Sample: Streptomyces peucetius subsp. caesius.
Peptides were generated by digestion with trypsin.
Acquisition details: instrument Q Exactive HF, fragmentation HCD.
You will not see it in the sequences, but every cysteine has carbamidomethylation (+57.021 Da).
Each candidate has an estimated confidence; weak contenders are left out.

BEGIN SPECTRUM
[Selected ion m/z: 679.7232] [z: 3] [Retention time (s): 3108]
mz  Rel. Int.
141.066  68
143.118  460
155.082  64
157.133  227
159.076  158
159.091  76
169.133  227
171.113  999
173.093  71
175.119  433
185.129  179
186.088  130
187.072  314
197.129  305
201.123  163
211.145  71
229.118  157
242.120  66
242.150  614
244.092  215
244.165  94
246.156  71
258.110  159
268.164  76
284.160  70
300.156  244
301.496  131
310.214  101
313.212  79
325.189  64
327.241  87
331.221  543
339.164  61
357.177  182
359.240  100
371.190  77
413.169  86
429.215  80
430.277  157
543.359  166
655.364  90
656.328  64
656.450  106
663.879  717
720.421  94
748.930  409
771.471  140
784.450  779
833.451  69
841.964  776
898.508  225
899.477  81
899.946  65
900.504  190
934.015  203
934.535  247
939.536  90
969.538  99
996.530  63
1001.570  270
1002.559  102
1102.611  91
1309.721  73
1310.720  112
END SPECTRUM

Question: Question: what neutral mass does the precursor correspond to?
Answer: Take the m/z, subtract 1.00728, multiply what remains by 3, and you get 2036.148 Da.

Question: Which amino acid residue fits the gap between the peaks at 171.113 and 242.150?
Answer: Taking the difference yields 71.037, in agreement with alanine (A), residue mass 71.037.

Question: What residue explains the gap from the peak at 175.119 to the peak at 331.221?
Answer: The gap comes to 156.102. The residue that fits is arginine (R), residue mass 156.101.

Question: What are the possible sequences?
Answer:
1) VAALDAGLPVSVTGVQIDRR, secure

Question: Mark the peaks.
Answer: {"y1 +R": 175.119, "y2 +R": 331.221, "y12^2+": 663.879, "y13^2+ +L": 720.421, "y14^2+ +G": 748.930, "y15^2+ +A": 784.450, "y16^2+ +D": 841.964, "y17^2+ +L": 898.508, "y19^2+ +AA": 969.538, "b2 +VA": 171.113, "b3 +A": 242.150, "y2-H2O": 313.212, "y12-NH3": 1309.721, "y12-NH3^2+": 655.364, "y16-NH3^2+": 833.451, "a2": 143.118, "TG-H2O internal": 141.066, "AL-CO internal": 157.133, "TG internal": 159.076, "PV-CO internal": 169.133, "AL internal": 185.129, "DA internal": 187.072, "PV internal": 197.129, "VT internal": 201.123, "LP internal": 211.145, "LD internal": 229.118, "DAG internal": 244.092, "GLP internal": 268.164, "PVS internal": 284.160, "ALD internal": 300.156, "LPV internal": 310.214, "QID internal": 357.177, "y12-NH3 13C": 1310.720}

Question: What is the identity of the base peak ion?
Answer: m/z 171.113 is identified as b2, representing the first 2 residues (VA), charge 1+.

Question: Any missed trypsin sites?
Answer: 1, after R19.

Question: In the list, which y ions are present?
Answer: y1, y2, y12, y13, y14, y15, y16, y17 and y19.

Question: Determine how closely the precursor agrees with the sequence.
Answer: m/z (calc) = 679.7199; error = +4.9 ppm.